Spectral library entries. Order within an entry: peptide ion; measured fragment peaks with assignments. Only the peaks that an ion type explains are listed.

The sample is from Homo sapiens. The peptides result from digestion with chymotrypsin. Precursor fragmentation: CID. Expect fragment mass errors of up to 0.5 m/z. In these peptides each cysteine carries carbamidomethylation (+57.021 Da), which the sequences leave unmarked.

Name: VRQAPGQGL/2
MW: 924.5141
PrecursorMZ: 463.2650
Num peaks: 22
189.13 114 y2
239.21 23 b2-NH3
256.22 24 b2
299.25 21 y3-H2O
317.26 25 y3
369.38 103 b7(2+)
397.82 181 b8(2+)
427.31 35 a4
453.36 26 y5-H2O
454.25 347 prec-H2O(2+)
455.21 999 b4
456.33 122 b4 13C
471.28 525 y5
472.27 94 y5 13C
552.30 26 b5
609.41 37 b6
610.29 10 b6 13C
670.44 36 y7
737.44 330 b7
738.50 77 b7 13C
794.64 41 b8
795.45 18 b8 13C
Confidence: high, 99%

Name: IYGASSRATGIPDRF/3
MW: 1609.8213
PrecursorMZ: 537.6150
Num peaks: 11
166.05 58 y1
249.18 169 a2
277.17 132 b2
322.25 82 y2
324.30 160 y5(2+)
334.24 32 b3
492.39 142 b5
493.36 54 b5 13C
639.11 167 y12(2+)
667.99 999 y13(2+)
704.45 30 y6
Confidence: high, 99%

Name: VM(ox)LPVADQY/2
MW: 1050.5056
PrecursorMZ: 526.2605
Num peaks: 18
182.15 483 y1
247.04 126 b2
293.12 59 y2-NH3
310.13 114 y2
360.15 325 b3
361.26 96 b3 13C
408.10 280 y3-NH3
425.11 594 y3
496.29 616 y4
497.15 91 y4 13C
517.44 485 prec-H2O(2+)
556.28 619 b5
627.31 999 b6
628.37 306 b6 13C
692.26 379 y6
742.39 152 b7
870.43 846 b8
871.59 298 b8 13C
Confidence: high, 99%

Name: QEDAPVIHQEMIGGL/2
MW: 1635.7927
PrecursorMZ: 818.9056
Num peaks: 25
356.21 69 b3-NH3
359.27 86 y4
490.28 64 y5
612.30 72 a6
623.32 73 b6-NH3
640.31 141 b6
696.46 417 b12(2+)
735.32 110 b7-H2O
753.44 179 b7
809.99 999 prec-H2O(2+)
884.44 258 y8
885.34 77 y8 13C
890.43 64 b8
997.63 122 y9
998.58 62 y9 13C
1130.53 152 b10-NH3
1147.59 54 b10
1193.63 252 y11
1194.68 63 y11 13C
1261.55 303 b11-NH3
1262.62 78 b11-NH3 13C
1264.68 62 y12
1278.63 126 b11
1374.66 203 b12-NH3
1375.58 95 b12-NH3 13C
Confidence: high, 99%

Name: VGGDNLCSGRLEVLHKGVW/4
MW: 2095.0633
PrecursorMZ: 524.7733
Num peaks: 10
156.97 25 b2
489.28 35 y4
626.33 50 y5
627.33 27 y5 13C
629.91 34 b12(2+)
647.56 464 y11(2+) or y17(3+)
666.56 999 y18(3+)
679.40 22 b13(2+)
690.94 57 y12(2+)
771.10 66 y13(2+)
Confidence: high, 99%